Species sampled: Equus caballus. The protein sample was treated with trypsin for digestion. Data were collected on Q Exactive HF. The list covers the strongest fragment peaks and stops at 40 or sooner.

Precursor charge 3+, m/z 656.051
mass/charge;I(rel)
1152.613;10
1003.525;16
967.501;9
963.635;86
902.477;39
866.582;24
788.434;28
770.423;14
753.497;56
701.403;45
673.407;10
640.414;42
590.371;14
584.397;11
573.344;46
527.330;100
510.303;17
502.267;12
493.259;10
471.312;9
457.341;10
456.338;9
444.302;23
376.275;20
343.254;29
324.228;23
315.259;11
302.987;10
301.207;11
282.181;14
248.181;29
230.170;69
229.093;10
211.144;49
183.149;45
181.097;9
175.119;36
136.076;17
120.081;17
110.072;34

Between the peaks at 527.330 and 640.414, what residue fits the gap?
A residue mass of 113.084, that of leucine or isoleucine (L/I), matches the observed gap of 113.084.

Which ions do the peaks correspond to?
{"175.119": "y1 +R", "527.330": "y5", "640.414": "y6 +L", "753.497": "y7 +L", "866.582": "y8 +L", "963.635": "y9 +P", "343.254": "b1 +[+229.1629]-L", "444.302": "b2 +T", "573.344": "b3 +E", "701.403": "b4 +Q", "788.434": "b5 +S", "902.477": "b6 +N", "1003.525": "b7 +T", "510.303": "y5-NH3", "770.423": "b5-H2O", "315.259": "a1", "673.407": "a4", "183.149": "int. PL-CO", "211.144": "int. PL", "282.181": "int. PLA", "324.228": "int. PLL", "230.170": "cleaved tag"}

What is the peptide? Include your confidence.
* [+229.1629]-LTEQSNTPLLLPLAAR | 99%

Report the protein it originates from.
Mitogen-activated protein kinase kinase kinase 20 (MAP3K20, A0A3Q2LJQ7), residues 341 to 356.

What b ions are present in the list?
b1, b2, b3, b4, b5, b6 and b7.

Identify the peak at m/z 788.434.
m/z 788.434 represents b5, namely the first 5 residues (LTEQS), charge 1+.